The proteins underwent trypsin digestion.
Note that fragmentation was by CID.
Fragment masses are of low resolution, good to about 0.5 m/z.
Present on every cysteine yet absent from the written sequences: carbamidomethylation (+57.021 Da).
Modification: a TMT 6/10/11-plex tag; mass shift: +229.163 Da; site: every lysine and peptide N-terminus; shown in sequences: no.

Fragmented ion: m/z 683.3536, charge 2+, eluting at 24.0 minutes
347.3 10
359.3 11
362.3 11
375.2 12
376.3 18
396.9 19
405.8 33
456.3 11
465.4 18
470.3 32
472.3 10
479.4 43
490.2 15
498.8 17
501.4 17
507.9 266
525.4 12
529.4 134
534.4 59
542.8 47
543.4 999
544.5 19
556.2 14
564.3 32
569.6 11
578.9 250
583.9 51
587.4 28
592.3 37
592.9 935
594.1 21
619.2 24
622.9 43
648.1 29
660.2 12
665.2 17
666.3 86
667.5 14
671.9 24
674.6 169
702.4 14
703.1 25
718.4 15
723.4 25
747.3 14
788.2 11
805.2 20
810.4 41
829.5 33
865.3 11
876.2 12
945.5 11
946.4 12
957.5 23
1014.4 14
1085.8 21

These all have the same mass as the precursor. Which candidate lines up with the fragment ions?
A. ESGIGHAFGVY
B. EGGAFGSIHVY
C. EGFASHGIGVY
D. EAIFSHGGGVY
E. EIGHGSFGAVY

EIGHGSFGAVY, choice E. b and y ions matched to peaks: 9 for A, 5 for B, 5 for C, 4 for D and 16 for E.

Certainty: 0.99
Explained peaks:
b(3) 529.4
b(4) 666.3
b(5) 723.4
b(6) 810.4
b(7) 957.5
b(8)^2 507.9
b(9)^2 543.4
b(10)^2 592.9
precursor-H2O^2 674.6